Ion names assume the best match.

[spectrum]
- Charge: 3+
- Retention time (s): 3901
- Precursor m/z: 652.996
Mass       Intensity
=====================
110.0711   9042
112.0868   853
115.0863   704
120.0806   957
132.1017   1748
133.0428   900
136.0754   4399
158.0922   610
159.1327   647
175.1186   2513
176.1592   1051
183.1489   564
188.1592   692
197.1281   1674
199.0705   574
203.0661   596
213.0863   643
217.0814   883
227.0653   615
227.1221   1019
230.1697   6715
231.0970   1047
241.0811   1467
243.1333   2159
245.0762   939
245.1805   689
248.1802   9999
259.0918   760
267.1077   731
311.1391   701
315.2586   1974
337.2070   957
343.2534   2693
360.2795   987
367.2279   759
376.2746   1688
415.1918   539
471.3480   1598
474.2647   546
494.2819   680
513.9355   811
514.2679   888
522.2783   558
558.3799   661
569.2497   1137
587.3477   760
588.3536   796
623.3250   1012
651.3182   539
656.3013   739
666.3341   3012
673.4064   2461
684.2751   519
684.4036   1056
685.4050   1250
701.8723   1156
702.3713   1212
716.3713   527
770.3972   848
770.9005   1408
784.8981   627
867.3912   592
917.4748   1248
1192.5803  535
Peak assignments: 110.0711 imm H; 112.0868 imm R-NH3; 132.1017 y1+; 230.1697 cleaved tag; 243.1333 y2-H2O+; 337.2070 b4++; 415.1918 internal EER; 471.3480 b2+; 522.2783 internal ERVH; 558.3799 b3+; 666.3341 b9++; 673.4064 b4+; 917.4748 b6+
Peptide matches:
1. LK[TMT6plex]SDEDEERVHEEL, moderate, 75%

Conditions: organism=Homo sapiens. Enzyme: trypsin. The spectra were recorded on Q Exactive.